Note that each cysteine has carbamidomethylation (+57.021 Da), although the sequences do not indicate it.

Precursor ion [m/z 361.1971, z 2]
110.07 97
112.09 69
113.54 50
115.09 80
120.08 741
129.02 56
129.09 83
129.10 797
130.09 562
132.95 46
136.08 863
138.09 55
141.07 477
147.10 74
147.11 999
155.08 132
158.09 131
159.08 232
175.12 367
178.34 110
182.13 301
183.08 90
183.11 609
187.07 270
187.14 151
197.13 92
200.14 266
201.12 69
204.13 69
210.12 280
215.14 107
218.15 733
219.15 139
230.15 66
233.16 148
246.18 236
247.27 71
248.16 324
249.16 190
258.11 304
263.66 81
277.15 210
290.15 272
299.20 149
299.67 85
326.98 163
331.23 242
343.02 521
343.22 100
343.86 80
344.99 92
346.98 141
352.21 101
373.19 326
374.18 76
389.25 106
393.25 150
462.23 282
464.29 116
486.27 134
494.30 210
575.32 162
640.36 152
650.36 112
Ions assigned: y1 at 147.11, y1-H2O at 129.10, immonium F at 120.08, y1-NH3 at 130.09, b3 at 258.11, internal AAF at 290.15, b2 at 187.07, y2 at 246.18, a2 at 159.08, y3 at 393.25, y4 at 464.29, y6 at 650.36
Leading candidate: ADAAFVK
Est. probability: 98%
Modified residues: none | Formula: C33H52N8O10 | Theoretical neutral mass: 720.3806 Da | Mass error: -1.4 ppm | Share of listed intensity explained: 33% | Cleavages seen: 6 of 6 | Measured neutral mass: 720.380 Da | Order taken from the database: none

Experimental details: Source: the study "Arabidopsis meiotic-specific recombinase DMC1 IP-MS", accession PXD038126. Derived from Arabidopsis thaliana. Sample conditions: treatment: anti-FLAG immunoprecipitation. Proteins were digested with trypsin. MS/MS on Orbitrap Fusion Lumos, fragmentation by HCD.